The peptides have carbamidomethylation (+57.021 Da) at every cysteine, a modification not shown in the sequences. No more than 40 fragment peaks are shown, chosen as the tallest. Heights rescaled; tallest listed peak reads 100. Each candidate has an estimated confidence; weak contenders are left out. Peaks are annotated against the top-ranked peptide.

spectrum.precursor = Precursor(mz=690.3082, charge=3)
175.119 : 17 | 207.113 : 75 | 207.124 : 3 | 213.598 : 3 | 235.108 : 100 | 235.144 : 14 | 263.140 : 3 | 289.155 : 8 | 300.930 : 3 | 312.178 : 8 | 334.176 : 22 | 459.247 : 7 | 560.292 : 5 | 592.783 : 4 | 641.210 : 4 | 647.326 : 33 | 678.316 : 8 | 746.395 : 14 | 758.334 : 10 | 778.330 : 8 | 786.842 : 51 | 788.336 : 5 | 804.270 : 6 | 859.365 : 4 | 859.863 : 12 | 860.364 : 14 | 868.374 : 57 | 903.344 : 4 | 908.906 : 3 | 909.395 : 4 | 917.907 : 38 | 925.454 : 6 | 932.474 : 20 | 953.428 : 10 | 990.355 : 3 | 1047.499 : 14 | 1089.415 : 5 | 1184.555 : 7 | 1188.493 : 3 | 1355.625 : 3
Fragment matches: y1 at 175.119, y2 at 312.178, y3 at 459.247, y4 at 560.292, y5 at 647.326, y6 at 746.395, y7 at 932.474, y8 at 1047.499, y9 at 1184.555, y9++ at 592.783, y11 at 1355.625, y11++ at 678.316, y12++ at 758.334, y13++ at 786.842, y14++ at 868.374, y15++ at 917.907, y16++ at 953.428, b2 at 235.108, b3 at 334.176, y13-NH3++ at 778.330, y14-H2O++ at 859.365, y14-NH3++ at 859.863, y15-H2O++ at 908.906, y15-NH3++ at 909.395, a2 at 207.113, internal VY-CO at 235.144, internal VY at 263.140, y14-NH3++ 13C at 860.364
Call: YAVYGCGNHDWVSTFHR, 0.99
Precursor error: +0.9 ppm
Cleavages seen: 15 of 16
Measured neutral mass: 2067.903 Da
Order taken from the database: G7-N8

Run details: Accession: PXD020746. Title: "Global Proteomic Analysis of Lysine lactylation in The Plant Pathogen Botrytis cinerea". Experimental condition: organism: Botrytis cinerea; strain: B05.10; material: mycelium; genotype: wild type; medium: YEPD; extract: anti-lactyllysine enriched tryptic peptides. Proteins were digested with trypsin. Acquired on Q Exactive HF with HCD.